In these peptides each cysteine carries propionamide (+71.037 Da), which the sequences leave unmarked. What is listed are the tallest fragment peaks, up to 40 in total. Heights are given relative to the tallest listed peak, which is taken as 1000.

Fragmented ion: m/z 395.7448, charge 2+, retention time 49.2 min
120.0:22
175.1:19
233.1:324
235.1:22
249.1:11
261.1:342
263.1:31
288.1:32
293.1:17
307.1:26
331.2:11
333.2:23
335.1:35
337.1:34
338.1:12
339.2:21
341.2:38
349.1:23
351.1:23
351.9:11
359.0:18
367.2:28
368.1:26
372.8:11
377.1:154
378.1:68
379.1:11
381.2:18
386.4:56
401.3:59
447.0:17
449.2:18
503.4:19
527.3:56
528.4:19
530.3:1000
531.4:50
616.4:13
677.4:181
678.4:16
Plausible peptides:
1. FIVAVNK (very weak)
Neutral mass: 789.475 Da
Annotation: 233.1 a2, 261.1 y2 or b2, 530.3 y5, 531.4 y5 M+1

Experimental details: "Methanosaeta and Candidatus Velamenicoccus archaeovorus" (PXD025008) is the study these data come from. The peptides come from proteins digested with trypsin. Setup: LTQ Orbitrap Velos, CID. Fragment masses are of low resolution, good to about 0.5 m/z.